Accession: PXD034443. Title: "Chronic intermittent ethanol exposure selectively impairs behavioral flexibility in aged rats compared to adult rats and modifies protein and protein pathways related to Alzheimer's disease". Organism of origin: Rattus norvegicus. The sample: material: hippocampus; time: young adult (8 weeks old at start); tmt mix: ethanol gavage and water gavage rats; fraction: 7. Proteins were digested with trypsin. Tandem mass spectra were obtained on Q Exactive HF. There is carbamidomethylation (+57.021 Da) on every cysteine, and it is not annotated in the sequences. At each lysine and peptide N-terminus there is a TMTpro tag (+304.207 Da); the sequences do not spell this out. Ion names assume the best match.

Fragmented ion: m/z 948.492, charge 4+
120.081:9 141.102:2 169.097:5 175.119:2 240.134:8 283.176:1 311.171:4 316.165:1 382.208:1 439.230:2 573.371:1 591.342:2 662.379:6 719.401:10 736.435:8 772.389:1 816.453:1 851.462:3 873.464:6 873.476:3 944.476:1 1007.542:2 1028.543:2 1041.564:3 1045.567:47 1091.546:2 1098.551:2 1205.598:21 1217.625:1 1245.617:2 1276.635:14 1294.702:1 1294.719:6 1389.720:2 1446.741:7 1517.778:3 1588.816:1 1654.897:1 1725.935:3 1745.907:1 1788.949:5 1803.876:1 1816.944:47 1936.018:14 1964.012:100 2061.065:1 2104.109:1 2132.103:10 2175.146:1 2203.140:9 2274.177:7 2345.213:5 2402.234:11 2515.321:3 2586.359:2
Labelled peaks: 175.119 -> y1, 573.371 -> y5, 736.435 -> y6, 851.462 -> y7, 1045.567 -> y9, 1205.598 -> y10, 1276.635 -> y11, 1389.720 -> y12, 1446.741 -> y13, 1517.778 -> y14, 1588.816 -> y15, 591.342 -> b4, 662.379 -> b5, 719.401 -> b6, 816.453 -> b7, 873.476 -> b8, 1041.564 -> b10, 1294.719 -> b12, 1745.907 -> b16, 873.464 -> b16^2, 1816.944 -> b17, 1964.012 -> b18, 2061.065 -> b19, 2132.103 -> b20, 2203.140 -> b21, 2274.177 -> b22, 2345.213 -> b23, 2402.234 -> b24, 2515.321 -> b25, 2586.359 -> b26, 1028.543 -> y9-NH3, 1788.949 -> a17, 1936.018 -> a18, 2104.109 -> a20, 2175.146 -> a21, 141.102 -> PA-CO internal, 169.097 -> PA internal, 240.134 -> PAA internal, 311.171 -> PAAA internal, 316.165 -> AFP internal, 382.208 -> PAAAA internal, 439.230 -> PAAAAG internal, 120.081 -> imm(F)
Likeliest peptide: GASAAGPGPAPRPPPCAFPAAAAGLACPPDYSLVVR
Certainty: very high, 99%
Mods: only the fixed ones; Formula: C163[13C]7H265N45[15N]2O47S2; Calculated monoisotopic mass: 3789.9408 Da; Explained intensity: 96%; Backbone bonds with an ion: 23 of 35; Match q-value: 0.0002; Taxon: Rattus norvegicus; Residues whose order the peaks leave open: G1-A4, P9-A10, P11-R12, P13-C16, S32-V35